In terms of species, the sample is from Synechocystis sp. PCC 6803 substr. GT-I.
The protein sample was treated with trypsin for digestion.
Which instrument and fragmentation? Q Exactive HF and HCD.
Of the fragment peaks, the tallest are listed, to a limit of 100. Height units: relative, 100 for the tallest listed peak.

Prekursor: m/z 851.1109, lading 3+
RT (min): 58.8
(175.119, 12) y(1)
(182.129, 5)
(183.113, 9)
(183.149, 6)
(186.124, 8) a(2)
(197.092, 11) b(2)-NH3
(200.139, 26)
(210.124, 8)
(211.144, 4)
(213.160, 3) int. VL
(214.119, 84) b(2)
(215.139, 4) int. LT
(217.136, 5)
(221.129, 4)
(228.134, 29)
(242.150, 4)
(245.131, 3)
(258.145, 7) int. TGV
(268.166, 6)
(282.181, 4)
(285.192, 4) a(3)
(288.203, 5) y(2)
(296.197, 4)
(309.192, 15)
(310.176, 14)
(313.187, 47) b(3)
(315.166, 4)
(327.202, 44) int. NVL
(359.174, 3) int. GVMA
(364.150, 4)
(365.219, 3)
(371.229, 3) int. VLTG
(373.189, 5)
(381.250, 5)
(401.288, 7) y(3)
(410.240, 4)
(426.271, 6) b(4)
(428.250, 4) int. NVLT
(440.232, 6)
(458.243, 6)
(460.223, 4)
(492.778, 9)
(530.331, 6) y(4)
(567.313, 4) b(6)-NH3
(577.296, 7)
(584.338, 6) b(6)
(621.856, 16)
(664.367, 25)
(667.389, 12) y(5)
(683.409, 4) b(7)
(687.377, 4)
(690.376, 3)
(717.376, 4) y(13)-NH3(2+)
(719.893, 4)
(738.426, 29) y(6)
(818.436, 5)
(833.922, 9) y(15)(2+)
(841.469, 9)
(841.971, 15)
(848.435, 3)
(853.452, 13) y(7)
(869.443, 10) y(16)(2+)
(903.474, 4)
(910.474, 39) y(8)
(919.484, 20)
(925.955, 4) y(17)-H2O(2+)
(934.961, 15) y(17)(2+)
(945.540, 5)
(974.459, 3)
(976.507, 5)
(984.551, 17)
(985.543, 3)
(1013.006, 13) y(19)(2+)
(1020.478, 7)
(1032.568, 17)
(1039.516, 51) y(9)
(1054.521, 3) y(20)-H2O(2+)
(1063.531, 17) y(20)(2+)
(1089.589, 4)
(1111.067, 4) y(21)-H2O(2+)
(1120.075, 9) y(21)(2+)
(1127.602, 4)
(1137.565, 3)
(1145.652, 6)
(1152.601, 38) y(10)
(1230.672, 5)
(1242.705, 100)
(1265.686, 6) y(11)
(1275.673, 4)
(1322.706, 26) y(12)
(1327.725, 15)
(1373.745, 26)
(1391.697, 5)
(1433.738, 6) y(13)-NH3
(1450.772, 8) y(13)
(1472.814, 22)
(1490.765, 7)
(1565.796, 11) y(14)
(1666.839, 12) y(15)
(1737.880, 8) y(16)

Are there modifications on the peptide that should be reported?
Yes, the peptide bears deamidation on N18.

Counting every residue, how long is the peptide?
Peptide length = 24 residues.

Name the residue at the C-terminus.
That is arginine (R).

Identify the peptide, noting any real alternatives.
VNVLTGVMATDQGLIEGN(deam)AHELLR
Certainty: very high

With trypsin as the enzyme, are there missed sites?
No, none.

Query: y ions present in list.
y1, y2, y3, y4, y5, y6, y7, y8, y9, y10, y11, y12, y13, y14, y15, y16, y17, y19, y20 and y21.

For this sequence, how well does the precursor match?
We calculate m/z 851.1110, so the error is -0.1 ppm.